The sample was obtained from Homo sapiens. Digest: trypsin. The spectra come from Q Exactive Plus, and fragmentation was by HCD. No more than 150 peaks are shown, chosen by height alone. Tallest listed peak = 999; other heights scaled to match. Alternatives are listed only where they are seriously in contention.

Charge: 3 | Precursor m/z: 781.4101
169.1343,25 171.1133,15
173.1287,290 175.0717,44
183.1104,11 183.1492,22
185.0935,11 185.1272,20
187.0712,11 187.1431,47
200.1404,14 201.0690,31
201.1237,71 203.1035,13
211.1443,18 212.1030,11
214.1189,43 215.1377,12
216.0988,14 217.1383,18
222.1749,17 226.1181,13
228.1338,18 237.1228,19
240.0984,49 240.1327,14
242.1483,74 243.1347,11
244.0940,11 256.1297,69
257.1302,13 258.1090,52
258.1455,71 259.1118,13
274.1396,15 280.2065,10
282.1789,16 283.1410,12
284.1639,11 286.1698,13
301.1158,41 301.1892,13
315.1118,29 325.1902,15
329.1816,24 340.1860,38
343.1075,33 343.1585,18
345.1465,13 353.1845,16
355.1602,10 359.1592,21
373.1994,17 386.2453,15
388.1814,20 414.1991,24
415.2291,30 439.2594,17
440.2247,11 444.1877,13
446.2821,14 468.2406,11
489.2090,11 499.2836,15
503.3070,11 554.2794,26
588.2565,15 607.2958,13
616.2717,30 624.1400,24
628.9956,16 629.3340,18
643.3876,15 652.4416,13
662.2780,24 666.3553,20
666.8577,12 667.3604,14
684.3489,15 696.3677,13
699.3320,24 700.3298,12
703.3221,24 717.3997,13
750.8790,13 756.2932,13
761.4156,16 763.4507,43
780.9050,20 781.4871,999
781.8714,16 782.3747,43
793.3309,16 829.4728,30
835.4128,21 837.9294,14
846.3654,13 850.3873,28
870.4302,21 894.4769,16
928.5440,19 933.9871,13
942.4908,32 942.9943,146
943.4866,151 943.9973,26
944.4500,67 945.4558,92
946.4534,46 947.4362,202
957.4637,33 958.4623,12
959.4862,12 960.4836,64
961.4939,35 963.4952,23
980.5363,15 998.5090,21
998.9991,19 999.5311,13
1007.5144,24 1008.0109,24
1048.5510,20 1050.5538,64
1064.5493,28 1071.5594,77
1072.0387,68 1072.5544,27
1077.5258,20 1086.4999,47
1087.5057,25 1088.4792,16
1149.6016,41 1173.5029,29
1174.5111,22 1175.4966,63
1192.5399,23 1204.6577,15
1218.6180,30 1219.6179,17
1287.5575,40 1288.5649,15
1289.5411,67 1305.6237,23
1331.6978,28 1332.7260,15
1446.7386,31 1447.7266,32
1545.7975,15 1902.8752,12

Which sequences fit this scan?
{"SLGAEPLEVDLK(+4.03)ESGEGQGGYAK(+4.03)": 0.90}

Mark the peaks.
  173.1287 a2
  942.9943 y18++
  1071.5594 y21++
  242.1483 LGA internal
  201.1237 b2
  258.1455 b3
  258.1090 GAE internal
  240.0984 GAE-H2O internal
  1086.4999 y11
  340.1860 EPL internal
  957.4637 y10
  1446.7386 y14
  1218.6180 y12
  1331.6978 y13
  554.2794 PLEVD internal
  1087.5057 y11 isotope
  329.1816 b4
  1007.5144 y19++
  1008.0109 y19++ isotope
  998.5090 y19-H2O++
  870.4302 y9
  666.3553 y13++
  1219.6179 y12 isotope
  222.1749 y2
  894.4769 y17++
  1545.7975 y15
  684.3489 y7
  499.2836 y5
  240.1327 b3-H2O
  837.9294 y16++
  667.3604 y13++ 2nd isotope
  933.9871 y18-H2O++
  301.1892 a4
  259.1118 GAE internal isotope
  666.8577 y13++ isotope
  958.4623 y10 isotope
  244.0940 GEG internal
  183.1104 b2-H2O
  355.1602 GAEP internal